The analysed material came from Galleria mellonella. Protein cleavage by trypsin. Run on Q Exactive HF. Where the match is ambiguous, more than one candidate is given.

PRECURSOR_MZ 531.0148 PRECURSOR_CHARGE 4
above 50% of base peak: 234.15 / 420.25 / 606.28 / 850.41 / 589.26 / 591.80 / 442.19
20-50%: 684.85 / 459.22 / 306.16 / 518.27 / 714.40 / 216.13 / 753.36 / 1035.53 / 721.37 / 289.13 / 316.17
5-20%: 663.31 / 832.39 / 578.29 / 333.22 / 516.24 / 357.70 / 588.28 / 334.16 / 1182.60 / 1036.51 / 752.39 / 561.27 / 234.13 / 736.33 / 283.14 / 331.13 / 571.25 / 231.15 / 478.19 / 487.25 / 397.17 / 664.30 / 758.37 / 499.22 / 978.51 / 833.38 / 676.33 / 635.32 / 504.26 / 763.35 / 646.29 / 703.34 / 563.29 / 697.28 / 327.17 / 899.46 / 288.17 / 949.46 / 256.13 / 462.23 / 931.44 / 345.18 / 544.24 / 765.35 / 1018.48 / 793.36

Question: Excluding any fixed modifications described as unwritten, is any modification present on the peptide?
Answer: Yes, specifically carbamidomethylation on K9.

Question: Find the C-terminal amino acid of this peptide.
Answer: Lysine, i.e. K.

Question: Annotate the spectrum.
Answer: 234.15 = y2 +SK | 333.22 = y3 +V | 420.25 = y4 +S | 721.37 = y7 +DSV | 850.41 = y8 +E | 1035.53 = y9 +K(+57.02) | 518.27 = y9²⁺ | 1182.60 = y10 +F | 591.80 = y10²⁺ | 684.85 = y11²⁺ +W | 216.13 = b2 +KS | 345.18 = b3 +E | 459.22 = b4 +N | 606.28 = b5 +F | 753.36 = b6 +F | 676.33 = y11-NH3²⁺ | 327.17 = b3-H2O | 442.19 = b4-NH3 | 588.28 = b5-H2O | 589.26 = b5-NH3 | 736.33 = b6-NH3 | 793.36 = b12-NH3²⁺ | 578.29 = a5 | 306.16 = internal FW-CO | 331.13 = internal SEN | 334.16 = internal FW | 462.23 = internal FK(+57.02)E

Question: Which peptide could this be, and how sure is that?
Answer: KSENFFWFK(+57.02)EDSVSVSK
ID confidence: 90%

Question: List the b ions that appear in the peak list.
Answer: b2, b3, b4, b5 and b6.

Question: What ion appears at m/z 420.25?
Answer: The ion observed at m/z 420.25 is y4. It represents the last 4 residues (SVSK), charge 1+.

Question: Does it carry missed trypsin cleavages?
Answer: 1 missed: after K1.

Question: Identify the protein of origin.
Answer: Arylphorin-like (LOC113516215, A0ABM3N0F0), residues 570 to 586.